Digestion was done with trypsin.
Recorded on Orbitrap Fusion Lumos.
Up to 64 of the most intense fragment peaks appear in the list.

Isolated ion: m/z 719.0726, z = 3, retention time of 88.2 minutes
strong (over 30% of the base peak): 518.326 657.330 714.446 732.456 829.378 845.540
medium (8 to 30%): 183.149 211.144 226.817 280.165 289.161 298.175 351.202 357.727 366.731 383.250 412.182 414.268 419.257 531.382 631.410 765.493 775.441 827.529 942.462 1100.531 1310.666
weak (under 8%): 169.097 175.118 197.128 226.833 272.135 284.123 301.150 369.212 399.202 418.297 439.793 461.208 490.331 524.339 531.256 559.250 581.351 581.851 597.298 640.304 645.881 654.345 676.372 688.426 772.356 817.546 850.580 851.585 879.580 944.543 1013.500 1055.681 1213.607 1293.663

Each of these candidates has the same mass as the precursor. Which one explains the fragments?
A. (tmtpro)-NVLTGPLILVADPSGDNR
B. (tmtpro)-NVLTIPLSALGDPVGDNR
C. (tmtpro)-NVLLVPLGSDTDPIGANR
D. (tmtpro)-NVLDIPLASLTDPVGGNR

(tmtpro)-NVLTIPLSALGDPVGDNR, labeled B. Looking at matched b and y ions, we get 7 for A, 17 for B, 5 for C and 5 for D.

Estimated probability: 99%
Peak annotations: y1 at 175.118 | y2 at 289.161 | y4 at 461.208 | y6 at 657.330 | y7 at 772.356 | y8 at 829.378 | y9 at 942.462 | y10 at 1013.500 | y11 at 1100.531 | y12 at 1213.607 | y13 at 1310.666 | b1 at 419.257 | b2 at 518.326 | b3 at 631.410 | b4 at 732.456 | b5 at 845.540 | b7 at 1055.681 | y2-NH3 at 272.135 | y6-NH3 at 640.304 | b4-H2O at 714.446 | b5-H2O at 827.529 | a2 at 490.331 | a5 at 817.546 | internal IP-CO at 183.149 | internal PV at 197.128 | internal IP at 211.144 | internal PLS-H2O at 280.165 | internal PLS at 298.175 | internal PLSA at 369.212